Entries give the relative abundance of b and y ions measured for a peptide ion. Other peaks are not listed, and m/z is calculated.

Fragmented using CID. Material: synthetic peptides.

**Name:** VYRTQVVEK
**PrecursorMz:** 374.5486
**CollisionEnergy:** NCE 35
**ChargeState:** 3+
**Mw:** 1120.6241
#mz  rel_int  label
147.1128  0.03  y1
263.1390  0.03  b2
276.1554  0.02  y2
324.6768  0.05  b5 2+
352.2029  0.01  y6 2+
423.7452  0.02  b7 2+
430.2534  0.33  y7 2+
474.2922  0.09  y4
488.2665  0.02  b8 2+
511.7851  1.00  y8 2+
648.3464  0.02  b5
747.4148  0.01  b6

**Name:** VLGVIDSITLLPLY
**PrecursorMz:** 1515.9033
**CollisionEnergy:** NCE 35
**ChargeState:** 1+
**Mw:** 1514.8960
#mz  rel_int  label
597.3607  0.03  b6
684.3926  0.02  b7
797.4767  0.05  b8
898.5244  0.07  b9
1011.6085  0.46  b10
1034.5768  0.02  y9
1124.6925  1.00  b11
1221.7454  0.03  b12
1246.7294  0.12  y11
1334.8293  0.10  b13

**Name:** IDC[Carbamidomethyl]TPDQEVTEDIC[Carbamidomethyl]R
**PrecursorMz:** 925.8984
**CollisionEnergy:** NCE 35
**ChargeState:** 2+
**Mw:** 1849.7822
#mz  rel_int  label
335.1496  0.05  y2
389.1489  0.03  b3
448.2337  0.07  y3
490.1966  0.07  b4
563.2606  0.18  y4
681.3037  0.17  y11 2+
692.3032  0.12  y5
702.2763  0.03  b6
731.8276  0.08  y12 2+
793.3509  0.43  y6
811.8429  0.22  y13 2+
830.3349  0.05  b7
869.3564  0.05  y14 2+
892.4193  0.20  y7
959.3775  0.04  b8
1021.4619  0.15  y8
1058.4459  0.13  b9
1149.5205  0.10  y9
1159.4935  0.03  b10
1264.5474  0.04  y10
1288.5361  0.08  b11
1361.6002  1.00  y11
1403.5631  0.05  b12
1462.6478  0.13  y12
1516.6472  0.05  b13
1676.6779  0.03  b14

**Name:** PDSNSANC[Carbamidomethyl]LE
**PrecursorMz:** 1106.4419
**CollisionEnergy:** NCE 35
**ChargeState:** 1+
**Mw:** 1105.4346
#mz  rel_int  label
414.1619  0.13  b4
421.1751  0.04  y3
501.1940  0.12  b5
535.2181  0.08  y4
572.2311  0.14  b6
606.2552  0.10  y5
686.2740  0.40  b7
693.2872  0.12  y6
807.3301  0.07  y7
846.3047  0.31  b8
894.3622  0.32  y8
959.3887  1.00  b9
1009.3891  0.05  y9

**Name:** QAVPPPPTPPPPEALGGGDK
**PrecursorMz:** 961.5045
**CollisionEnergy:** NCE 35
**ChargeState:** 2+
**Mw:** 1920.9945
#mz  rel_int  label
715.3698  0.07  y15 2+
763.8961  0.01  y16 2+
812.4225  1.00  y17 2+
861.9567  0.03  y18 2+
1134.5790  0.03  y12
1623.8376  0.01  y17

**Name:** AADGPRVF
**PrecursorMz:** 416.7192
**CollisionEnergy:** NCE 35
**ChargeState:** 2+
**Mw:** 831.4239
#mz  rel_int  label
143.0815  0.25  b2
258.1085  0.15  b3
259.6579  0.04  y4 2+
288.1686  0.05  y5 2+
315.1299  0.24  b4
345.6821  0.16  y6 2+
381.2007  0.11  y7 2+
518.3085  0.41  y4
575.3300  0.30  y5
690.3569  1.00  y6
761.3940  0.02  y7

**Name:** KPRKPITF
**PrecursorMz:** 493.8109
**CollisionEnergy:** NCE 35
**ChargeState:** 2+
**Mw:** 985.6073
#mz  rel_int  label
166.0863  0.06  y1
226.1550  0.03  b2
267.1339  0.25  y2
360.7476  0.27  b6 2+
380.2180  0.07  y3
381.2371  0.02  y6 2+
382.2561  0.07  b3
411.2714  1.00  b7 2+
429.7634  0.38  y7 2+
477.2708  0.12  y4
510.3511  0.12  b4
605.3657  0.04  y5
607.4039  0.01  b5
720.4879  0.36  b6
761.4669  0.04  y6
858.5196  0.22  y7